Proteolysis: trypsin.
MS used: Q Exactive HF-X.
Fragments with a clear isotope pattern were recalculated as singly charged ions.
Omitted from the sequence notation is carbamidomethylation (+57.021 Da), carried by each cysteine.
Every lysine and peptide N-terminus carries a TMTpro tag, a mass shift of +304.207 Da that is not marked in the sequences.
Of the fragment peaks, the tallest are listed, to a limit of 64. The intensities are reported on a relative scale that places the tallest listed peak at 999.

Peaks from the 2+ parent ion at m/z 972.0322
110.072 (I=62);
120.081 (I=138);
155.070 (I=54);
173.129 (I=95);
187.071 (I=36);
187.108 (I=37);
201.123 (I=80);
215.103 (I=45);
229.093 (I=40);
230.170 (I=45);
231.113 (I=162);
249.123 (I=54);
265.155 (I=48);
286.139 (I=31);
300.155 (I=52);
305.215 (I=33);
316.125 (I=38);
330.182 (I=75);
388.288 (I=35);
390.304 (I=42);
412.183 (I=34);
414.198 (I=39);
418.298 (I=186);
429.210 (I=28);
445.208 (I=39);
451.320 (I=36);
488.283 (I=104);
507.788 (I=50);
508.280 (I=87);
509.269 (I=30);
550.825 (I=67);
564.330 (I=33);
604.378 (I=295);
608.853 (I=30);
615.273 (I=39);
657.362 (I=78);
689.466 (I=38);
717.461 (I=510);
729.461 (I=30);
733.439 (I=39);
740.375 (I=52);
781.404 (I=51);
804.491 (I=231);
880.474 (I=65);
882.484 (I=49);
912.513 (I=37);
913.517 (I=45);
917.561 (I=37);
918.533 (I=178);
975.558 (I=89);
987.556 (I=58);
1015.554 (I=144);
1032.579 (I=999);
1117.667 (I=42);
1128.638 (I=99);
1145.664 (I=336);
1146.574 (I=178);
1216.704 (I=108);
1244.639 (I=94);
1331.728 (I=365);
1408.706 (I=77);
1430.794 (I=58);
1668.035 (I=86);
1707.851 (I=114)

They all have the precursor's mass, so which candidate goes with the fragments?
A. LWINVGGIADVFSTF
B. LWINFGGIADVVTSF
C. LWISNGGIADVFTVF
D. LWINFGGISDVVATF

LWISNGGIADVFTVF, labeled C. Matching the b and y ions to the spectrum gives 3 for A, 3 for B, 12 for C and 3 for D.

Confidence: 0.99
Assigned peaks:
| m/z | ion |
|---|---|
| 1032.579 | b7 |
| 717.461 | b3 |
| 1331.728 | b10 |
| 1145.664 | b8 |
| 604.378 | b2 |
| 804.491 | b4 |
| 418.298 | b1 |
| 918.533 | b5 |
| 231.113 | internal FT-H2O |
| 1015.554 | b7-NH3 |
| 120.081 | F immonium |
| 1216.704 | b9 |
| 1128.638 | b8-NH3 |
| 173.129 | internal IS-CO |
| 975.558 | b6 |
| 201.123 | internal IS |
| 1430.794 | b11 |
| 249.123 | internal FT |
| 300.155 | internal IAD |
| 265.155 | y2 |
| 215.103 | internal DV |
| 390.304 | a1 |
| 1117.667 | a8 |
| 229.093 | internal NGG |
| 316.125 | internal SNGG |
| 689.466 | a3 |
| 187.108 | internal DV-CO |
| 187.071 | internal AD |
| 305.215 | intact tag |
| 286.139 | internal ADV |